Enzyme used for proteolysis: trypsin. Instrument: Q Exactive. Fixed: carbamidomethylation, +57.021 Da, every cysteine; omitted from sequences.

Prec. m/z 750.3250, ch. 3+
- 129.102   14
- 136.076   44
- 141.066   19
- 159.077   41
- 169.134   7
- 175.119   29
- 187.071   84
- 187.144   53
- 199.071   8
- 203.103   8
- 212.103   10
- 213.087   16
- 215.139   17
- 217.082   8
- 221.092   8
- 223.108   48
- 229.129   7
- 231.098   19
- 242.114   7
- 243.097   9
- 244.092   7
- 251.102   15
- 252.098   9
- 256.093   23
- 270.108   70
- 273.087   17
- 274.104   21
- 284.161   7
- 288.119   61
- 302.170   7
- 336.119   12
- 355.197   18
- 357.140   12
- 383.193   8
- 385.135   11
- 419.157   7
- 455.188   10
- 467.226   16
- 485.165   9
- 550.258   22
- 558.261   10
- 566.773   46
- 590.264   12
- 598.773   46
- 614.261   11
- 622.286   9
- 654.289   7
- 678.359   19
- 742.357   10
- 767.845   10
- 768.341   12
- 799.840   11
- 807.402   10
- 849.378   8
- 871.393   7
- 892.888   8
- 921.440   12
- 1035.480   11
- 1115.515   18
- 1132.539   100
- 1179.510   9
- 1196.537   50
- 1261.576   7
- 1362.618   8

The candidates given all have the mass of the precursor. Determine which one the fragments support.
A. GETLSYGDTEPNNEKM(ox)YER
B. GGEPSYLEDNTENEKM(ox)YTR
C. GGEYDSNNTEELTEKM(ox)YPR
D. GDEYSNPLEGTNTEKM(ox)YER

A = GETLSYGDTEPNNEKM(ox)YER. Looking at matched b and y ions, we get 10 for A, 2 for B, 2 for C and 6 for D.

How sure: 0.99
Peak identities: 175.12 y1 | 467.23 y3 | 614.26 y4 | 742.36 y5 | 871.39 y6 | 1196.54 y9 | 598.77 y9 2+ | 799.84 y13 2+ | 187.07 b2 | 288.12 b3 | 550.26 y4-CH4SO | 678.36 y5-CH4SO | 807.40 y6-CH4SO | 921.44 y7-CH4SO | 1035.48 y8-CH4SO | 1132.54 y9-CH4SO | 1179.51 y9-NH3 | 566.77 y9-CH4SO 2+ | 590.26 y9-NH3 2+ | 1261.58 y10-CH4SO | 654.29 y10-H2O 2+ | 767.85 y13-CH4SO 2+ | 270.11 b3-H2O | 383.19 b4-H2O | 159.08 a2 | 187.14 int. TL-CO | 199.07 int. DT-H2O | 203.10 int. ET-CO | 212.10 int. PN | 213.09 int. ET-H2O | 215.14 int. TL | 217.08 int. DT | 221.09 int. YG | 223.11 int. SY-CO | 231.10 int. ET | 244.09 int. NE | 251.10 int. SY | 256.09 int. GDT-H2O | 274.10 int. GDT | 284.16 int. TLS-H2O | 302.17 int. TLS | 336.12 int. YGD | 455.19 int. EPNN | 136.08 imm. Y | 768.34 y13-CH4SO 2+ isotope